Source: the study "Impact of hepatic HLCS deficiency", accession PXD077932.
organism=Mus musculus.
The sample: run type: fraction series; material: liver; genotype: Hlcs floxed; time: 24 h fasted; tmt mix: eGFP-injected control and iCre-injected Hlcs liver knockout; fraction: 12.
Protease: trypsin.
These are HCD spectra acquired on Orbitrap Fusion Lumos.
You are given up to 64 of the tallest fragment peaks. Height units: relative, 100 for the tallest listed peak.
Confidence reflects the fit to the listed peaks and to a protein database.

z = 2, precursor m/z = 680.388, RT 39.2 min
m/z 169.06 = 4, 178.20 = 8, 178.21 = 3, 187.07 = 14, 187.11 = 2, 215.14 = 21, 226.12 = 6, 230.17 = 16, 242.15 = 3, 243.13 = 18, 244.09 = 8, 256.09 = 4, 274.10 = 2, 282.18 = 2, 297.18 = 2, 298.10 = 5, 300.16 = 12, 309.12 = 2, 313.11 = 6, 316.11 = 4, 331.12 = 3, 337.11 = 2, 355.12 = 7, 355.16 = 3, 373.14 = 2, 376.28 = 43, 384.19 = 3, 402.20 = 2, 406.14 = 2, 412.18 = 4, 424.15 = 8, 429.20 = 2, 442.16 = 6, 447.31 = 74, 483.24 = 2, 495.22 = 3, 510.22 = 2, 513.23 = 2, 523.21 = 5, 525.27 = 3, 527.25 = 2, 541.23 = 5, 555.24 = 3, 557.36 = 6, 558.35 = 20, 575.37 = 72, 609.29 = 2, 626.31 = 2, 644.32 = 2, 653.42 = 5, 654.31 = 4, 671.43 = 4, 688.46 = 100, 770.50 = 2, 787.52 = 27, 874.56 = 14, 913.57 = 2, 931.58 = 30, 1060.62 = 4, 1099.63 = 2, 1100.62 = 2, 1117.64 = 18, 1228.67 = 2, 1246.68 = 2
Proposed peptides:
#1 IEGEGSVLQAK(tmt) (secure)
Modifications: a TMT 6/10/11-plex tag on K11
Calculated mass: 1358.7608 Da
Intensity explained: 85%
From protein: Major vault protein (Mvp, Q9EQK5)
Location: 735-745
Species: Mus musculus
Peak identities: y1 376.28, y2 447.31, y3 575.37, y4 688.46, y5 787.52, y6 874.56, y7 931.58, y8 1060.62, y9 1117.64, y10 1246.68, b2 243.13, b3 300.16, b4 429.20, y3-H2O 557.36, y3-NH3 558.35, y4-NH3 671.43, y5-NH3 770.50, y7-H2O 913.57, y9-H2O 1099.63, y9-NH3 1100.62, y10-H2O 1228.67, b6-H2O 555.24, b7-H2O 654.31, a2 215.14, int EG-H2O 169.06, int EG 187.07, int SV 187.11, int LQ 242.15, int GEG 244.09, int EGS-H2O 256.09, int EGS 274.10, int EGE-H2O 298.10, int EGE 316.11, int GEGS 331.12, int EGEG 373.14, intact tag 230.17